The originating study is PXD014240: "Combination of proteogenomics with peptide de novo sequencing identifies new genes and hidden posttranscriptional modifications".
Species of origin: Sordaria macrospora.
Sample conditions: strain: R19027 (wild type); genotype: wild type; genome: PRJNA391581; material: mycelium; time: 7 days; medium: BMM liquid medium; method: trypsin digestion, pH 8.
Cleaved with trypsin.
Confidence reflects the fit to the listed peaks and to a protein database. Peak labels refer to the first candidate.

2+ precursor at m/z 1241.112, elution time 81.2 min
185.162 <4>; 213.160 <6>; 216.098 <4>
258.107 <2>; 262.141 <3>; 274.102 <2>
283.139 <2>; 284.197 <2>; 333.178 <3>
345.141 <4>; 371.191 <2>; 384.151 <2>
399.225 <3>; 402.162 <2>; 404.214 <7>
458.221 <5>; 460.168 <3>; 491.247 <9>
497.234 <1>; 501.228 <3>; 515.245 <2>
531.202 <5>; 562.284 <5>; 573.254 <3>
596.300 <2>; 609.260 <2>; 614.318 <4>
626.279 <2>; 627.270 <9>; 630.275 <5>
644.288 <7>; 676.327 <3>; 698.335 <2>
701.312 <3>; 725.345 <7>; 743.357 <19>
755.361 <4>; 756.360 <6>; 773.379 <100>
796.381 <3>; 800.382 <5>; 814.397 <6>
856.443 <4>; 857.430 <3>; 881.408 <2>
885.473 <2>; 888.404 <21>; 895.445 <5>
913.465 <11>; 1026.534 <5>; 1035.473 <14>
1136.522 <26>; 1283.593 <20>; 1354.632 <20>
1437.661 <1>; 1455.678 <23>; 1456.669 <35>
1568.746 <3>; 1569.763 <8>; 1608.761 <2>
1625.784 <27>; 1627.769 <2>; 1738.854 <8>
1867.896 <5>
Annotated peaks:
773.379 y8+
1456.669 y14+ 13C
1625.784 y16+
1136.522 y11+
1455.678 y14+
888.404 y9+
1354.632 y13+
1283.593 y12+
743.357 b7+
1035.473 y10+
913.465 b9+
491.247 y5+
1738.854 y17+
725.345 b7-H2O+
404.214 y4+
756.360 y8-NH3+
213.160 b2+
562.284 y6+
1867.896 y18+
895.445 b9-H2O+
856.443 b8+
614.318 b6+
216.098 int. SQ
345.141 int. SQE
333.178 y3+
460.168 int. DSQE
399.225 b4+
676.327 y7+
262.141 y2+
885.473 a9+
402.162 int. ADSQ
371.191 int. QEL
1608.761 y16-NH3+
283.139 int. PNA
284.197 b3+
258.107 int. QE
596.300 b6-H2O+
274.102 int. ADS
1437.661 y14-H2O+
Ranking:
- IVADSQELGITAFTFDPNASAADK (prob. 99%)
PTMs: none; Molecular formula: C109H169N27O39; Source protein: Tricalbin (SMACR_02980, A0A8S8ZX74); Precursor neutral mass: 2480.209 Da; Residues whose order the peaks leave open: I1-V2, S5-Q6, D23-K24